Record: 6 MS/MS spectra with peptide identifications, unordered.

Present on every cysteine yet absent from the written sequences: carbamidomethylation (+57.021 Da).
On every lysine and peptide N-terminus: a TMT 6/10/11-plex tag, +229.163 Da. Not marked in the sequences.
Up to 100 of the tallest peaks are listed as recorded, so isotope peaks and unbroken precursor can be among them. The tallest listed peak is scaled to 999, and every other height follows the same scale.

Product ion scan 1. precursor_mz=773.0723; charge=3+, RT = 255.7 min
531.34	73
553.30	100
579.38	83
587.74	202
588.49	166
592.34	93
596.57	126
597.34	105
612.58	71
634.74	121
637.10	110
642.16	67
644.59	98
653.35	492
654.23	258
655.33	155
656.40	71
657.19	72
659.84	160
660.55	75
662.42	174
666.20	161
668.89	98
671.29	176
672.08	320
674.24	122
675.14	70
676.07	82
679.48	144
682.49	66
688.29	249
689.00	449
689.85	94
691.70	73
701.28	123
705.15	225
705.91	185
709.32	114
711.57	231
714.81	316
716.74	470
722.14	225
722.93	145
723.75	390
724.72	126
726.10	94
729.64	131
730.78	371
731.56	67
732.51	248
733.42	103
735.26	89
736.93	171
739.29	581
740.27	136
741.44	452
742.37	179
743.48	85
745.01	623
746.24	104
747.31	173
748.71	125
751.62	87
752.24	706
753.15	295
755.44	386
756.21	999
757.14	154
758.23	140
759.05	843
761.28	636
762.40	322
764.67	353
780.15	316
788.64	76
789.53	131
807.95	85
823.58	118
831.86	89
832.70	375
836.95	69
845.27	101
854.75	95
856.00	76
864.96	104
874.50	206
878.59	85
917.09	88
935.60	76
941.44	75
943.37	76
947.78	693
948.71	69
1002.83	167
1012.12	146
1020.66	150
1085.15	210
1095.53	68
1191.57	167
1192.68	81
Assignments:
ion	m/z
y4	553.30
y6	741.44
y8	941.44
b3	579.38
b5	878.59
b6	935.60
b10(2+)	653.35
b11(2+)	689.00
b12(2+)	732.51
b14(2+)	832.70
b17(2+)	1020.66
b13-H2O(2+)	780.15
b16-H2O(2+)	947.78
y6 M+1	742.37
Likeliest peptide: YSVWIGGSILASLSTFQQM - 0.90
Molecular formula: C104[13C]4H166N23[15N]O30S
Bond coverage: 10 of 18

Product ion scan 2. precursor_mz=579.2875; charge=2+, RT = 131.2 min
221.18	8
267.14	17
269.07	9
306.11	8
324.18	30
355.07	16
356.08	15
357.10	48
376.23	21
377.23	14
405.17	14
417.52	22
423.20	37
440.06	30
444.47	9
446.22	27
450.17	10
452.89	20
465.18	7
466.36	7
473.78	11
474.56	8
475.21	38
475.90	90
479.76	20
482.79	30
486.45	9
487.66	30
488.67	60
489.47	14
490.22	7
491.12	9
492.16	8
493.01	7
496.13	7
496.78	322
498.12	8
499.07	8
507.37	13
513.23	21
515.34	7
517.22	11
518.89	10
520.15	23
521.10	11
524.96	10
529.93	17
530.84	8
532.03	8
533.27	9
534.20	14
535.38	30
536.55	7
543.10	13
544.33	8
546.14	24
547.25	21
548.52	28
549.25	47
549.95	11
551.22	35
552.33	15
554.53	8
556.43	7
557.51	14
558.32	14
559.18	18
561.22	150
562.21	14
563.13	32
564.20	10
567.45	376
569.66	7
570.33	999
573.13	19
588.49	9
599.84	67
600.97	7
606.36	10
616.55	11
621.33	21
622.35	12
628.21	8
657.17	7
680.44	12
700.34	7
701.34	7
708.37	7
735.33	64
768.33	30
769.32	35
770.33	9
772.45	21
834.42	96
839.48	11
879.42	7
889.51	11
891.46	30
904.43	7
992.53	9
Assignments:
ion	m/z
y3	324.18
y4	423.20
b3	535.38
b5	735.33
b6	834.42
b7	891.46
b2-H2O	446.22
precursor-H2O(2+)	570.33
b3 M+1	536.55
Likeliest peptide: M(ox)SAAEVGTF - 0.99
Molecular formula: C47[13C]4H81N10[15N]O17S
Bond coverage: 4 of 8

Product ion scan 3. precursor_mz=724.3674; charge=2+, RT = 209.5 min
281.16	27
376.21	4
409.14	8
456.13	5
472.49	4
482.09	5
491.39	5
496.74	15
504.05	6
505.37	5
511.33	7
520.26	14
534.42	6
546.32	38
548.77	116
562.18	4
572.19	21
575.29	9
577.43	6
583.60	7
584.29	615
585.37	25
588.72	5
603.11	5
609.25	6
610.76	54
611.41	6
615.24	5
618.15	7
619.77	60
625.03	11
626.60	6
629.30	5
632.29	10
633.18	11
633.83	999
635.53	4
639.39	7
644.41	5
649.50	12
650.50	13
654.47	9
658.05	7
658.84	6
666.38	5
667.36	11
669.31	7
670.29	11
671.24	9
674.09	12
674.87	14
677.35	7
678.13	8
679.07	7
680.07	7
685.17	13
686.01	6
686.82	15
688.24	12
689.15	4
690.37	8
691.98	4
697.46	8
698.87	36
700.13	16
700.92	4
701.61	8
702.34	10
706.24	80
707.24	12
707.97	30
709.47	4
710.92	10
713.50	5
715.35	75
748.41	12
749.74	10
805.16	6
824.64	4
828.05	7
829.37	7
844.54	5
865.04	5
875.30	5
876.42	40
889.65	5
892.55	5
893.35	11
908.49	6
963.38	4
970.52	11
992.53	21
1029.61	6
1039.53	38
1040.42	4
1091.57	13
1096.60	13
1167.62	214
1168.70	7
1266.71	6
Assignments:
ion	m/z
y2	281.16
y5	572.19
b5	876.42
b6	1039.53
b8	1167.62
precursor-H2O(2+)	715.35
b6 M+1	1040.42
b8 M+1	1168.70
Likeliest peptide: ELFEQYGAVY - 0.90
Molecular formula: C66[13C]4H99N12[15N]O20
Bond coverage: 3 of 9

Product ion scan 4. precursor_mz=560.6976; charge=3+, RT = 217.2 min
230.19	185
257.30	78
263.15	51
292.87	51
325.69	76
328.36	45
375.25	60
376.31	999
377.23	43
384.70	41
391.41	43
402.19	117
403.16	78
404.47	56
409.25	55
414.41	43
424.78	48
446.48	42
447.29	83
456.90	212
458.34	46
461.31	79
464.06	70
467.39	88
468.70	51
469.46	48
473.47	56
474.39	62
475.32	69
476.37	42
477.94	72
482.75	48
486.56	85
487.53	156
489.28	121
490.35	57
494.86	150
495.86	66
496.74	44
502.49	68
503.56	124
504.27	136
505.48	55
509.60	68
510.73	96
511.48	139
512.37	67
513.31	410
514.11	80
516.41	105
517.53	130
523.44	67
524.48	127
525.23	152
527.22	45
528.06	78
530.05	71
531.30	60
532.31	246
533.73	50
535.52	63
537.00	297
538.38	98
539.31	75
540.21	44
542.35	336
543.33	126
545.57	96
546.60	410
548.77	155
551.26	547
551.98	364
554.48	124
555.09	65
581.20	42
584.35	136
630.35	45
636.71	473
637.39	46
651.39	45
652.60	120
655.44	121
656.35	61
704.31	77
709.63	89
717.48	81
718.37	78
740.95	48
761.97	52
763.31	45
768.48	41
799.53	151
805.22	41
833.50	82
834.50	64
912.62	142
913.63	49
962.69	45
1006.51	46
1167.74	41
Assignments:
ion	m/z
y1	376.31
y2	513.31
y3	584.35
y4	655.44
y5	768.48
b5	799.53
b6	912.62
b6(2+)	456.90
b9	1167.74
y4-H2O	637.39
b8(2+) or y8(2+)	548.77
y1 M+1	377.23
y2 M+1	514.11
y4 M+1	656.35
b6 M+1	913.63
Likeliest peptide: LLETLLLAAHK - 0.99
Molecular formula: C73[13C]8H140N16[15N]2O19
Bond coverage: 6 of 10

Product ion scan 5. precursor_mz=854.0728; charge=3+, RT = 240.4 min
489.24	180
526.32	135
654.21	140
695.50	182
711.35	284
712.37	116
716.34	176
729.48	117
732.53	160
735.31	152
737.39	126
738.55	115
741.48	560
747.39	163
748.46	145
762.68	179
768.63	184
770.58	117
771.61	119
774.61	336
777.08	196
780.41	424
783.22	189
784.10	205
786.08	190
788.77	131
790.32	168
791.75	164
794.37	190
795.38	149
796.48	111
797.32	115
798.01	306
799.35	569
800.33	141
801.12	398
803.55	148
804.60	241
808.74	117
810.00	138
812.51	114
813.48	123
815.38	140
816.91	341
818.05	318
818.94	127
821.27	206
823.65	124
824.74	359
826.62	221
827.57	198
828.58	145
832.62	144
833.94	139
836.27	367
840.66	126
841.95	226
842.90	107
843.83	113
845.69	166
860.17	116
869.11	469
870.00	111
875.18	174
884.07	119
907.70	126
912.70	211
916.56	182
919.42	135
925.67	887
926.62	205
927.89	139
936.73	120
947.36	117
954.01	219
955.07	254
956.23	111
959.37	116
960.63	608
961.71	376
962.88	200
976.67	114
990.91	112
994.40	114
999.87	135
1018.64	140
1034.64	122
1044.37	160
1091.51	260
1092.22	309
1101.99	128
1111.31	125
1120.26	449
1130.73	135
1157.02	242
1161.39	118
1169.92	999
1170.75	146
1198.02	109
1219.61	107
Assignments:
ion	m/z
y5	526.32
y6	654.21
y7	711.35
y8	824.74
b5	790.32
b6	919.42
b9	1219.61
b14(2+)	869.11
b15(2+)	925.67
b16(2+)	954.01
b19(2+)	1120.26
b20(2+)	1169.92
b8 or b18(2+)	1091.51
y7 M+1	712.37
Likeliest peptide: MTEAQEDGQSTSELIGQFGVGF - 0.90
Molecular formula: C107[13C]4H171N26[15N]O40S
Bond coverage: 9 of 21

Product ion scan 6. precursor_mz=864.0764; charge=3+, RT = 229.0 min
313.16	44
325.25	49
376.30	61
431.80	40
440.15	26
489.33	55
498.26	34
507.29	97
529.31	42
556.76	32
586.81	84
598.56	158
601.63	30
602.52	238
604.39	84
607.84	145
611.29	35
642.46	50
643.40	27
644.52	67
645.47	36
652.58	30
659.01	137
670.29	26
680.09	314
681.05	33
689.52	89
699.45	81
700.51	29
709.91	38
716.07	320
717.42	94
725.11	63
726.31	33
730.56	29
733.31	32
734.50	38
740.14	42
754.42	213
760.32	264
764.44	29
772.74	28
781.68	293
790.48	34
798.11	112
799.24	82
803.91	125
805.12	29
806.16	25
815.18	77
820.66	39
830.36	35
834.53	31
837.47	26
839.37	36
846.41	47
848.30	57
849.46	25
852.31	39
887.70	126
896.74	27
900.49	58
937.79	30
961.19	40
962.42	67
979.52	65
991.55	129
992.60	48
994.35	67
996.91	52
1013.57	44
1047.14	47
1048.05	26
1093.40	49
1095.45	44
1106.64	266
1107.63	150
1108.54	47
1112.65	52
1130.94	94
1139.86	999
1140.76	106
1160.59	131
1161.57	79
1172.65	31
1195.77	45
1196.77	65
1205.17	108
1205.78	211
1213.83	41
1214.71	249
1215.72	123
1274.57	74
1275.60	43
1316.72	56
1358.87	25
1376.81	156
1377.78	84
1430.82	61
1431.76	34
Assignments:
ion	m/z
y2	313.16
y4	498.26
y6	670.29
y8	962.42
y10	1160.59
y11	1274.57
b3	529.31
b4	642.46
b5	699.45
b7	991.55
b8	1106.64
b9(2+)	602.52
b10	1316.72
b10(2+)	659.01
b11	1430.82
b11(2+)	716.07
b19(2+)	1139.86
b20(2+)	1205.17
b14-H2O(2+)	887.70
b4 M+1	643.40
b5 M+1	700.51
b7 M+1	992.60
b8 M+1	1107.63
y10 M+1	1161.57
y11 M+1	1275.60
b11 M+1	1431.76
Likeliest peptide: AVEIGYEDPINPTYEATNAMY - 0.90
Molecular formula: C113[13C]4H173N24[15N]O39S
Bond coverage: 13 of 20

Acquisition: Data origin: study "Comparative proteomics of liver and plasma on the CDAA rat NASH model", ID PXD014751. Source species: Rattus norvegicus. Sample details: strain: Han Wistar (RjHan:WI); time: 12 weeks on diet; diet: CDAA and CSAA animals mixed in one TMT plex. Enzymatic digestion was performed using trypsin. The measurements used Orbitrap Fusion Lumos as the mass spectrometer and CID for fragmentation. Expect fragment mass errors of up to 0.5 m/z.